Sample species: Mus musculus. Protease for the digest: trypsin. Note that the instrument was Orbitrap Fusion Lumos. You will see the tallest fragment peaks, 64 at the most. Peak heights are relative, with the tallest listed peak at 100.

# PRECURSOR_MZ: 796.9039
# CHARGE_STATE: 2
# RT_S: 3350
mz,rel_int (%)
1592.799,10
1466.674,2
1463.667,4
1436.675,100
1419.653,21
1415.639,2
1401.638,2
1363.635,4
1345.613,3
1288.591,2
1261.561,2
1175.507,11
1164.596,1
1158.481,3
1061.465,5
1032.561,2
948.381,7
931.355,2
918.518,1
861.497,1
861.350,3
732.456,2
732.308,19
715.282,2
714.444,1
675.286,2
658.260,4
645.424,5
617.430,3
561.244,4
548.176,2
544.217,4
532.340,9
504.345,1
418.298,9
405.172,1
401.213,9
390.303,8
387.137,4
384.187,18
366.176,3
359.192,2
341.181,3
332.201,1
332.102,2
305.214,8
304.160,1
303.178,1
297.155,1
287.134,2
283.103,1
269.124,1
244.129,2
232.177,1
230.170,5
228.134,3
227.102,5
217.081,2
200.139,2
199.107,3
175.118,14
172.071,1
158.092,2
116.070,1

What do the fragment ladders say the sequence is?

For the precursor at m/z 796.9039 in charge state 2+, the neutral mass is 1591.793 Da.

In the y series, reading runs from the C-terminus and begins at water plus a proton (19.018):
y1 175.118: +156.100 = R
y2 304.160: +129.042 = E
y3 401.213: +97.053 = P
y4 561.244: +160.031 = C(+57.02)
y5 675.286: +114.042 = N
y6 732.308: +57.022 = G
y7 861.350: +129.042 = E
y8 948.381: +87.031 = S
y9 1061.465: +113.084 = L/I
y10 1175.507: +114.042 = N
What remains between the final y ion and the whole peptide (MH+)? 417.29 = L/I with the terminal +304.21

b ions read from the N-terminal end; the starting point is a proton (1.007):
b1 418.298: +417.291 = L/I with the terminal +304.21
b2 532.340: +114.042 = N
b3 645.424: +113.084 = L/I
b4 732.456: +87.032 = S
b5 861.497: +129.041 = E
b6 918.518: +57.021 = G
b7 1032.561: +114.043 = N

The peptide [TMTpro]-INISEGNC[Carbamidomethyl]PER is the match, with a theoretical mass of 1591.795 Da. These steps cannot tell L from I.

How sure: secure
Assignments:
158.09 → y1-NH3
172.07 → internal GN
175.12 → y1
199.11 → internal PE-CO
200.14 → internal NI-CO
217.08 → internal SE
227.10 → internal PE
228.13 → internal NI
287.13 → y2-NH3
304.16 → y2
305.21 → intact tag
332.10 → internal GNC[Carbamidomethyl]
384.19 → y3-NH3
390.30 → a1
401.21 → y3
418.30 → b1
504.35 → a2
532.34 → b2
544.22 → y4-NH3
561.24 → y4
617.43 → a3
645.42 → b3
658.26 → y5-NH3
675.29 → y5
714.44 → b4-H2O
715.28 → y6-NH3
732.31 → y6
732.46 → b4
861.35 → y7
861.50 → b5
918.52 → b6
931.36 → y8-NH3
948.38 → y8
1032.56 → b7
1061.47 → y9
1158.48 → y10-NH3
1175.51 → y10
1592.80 → precursor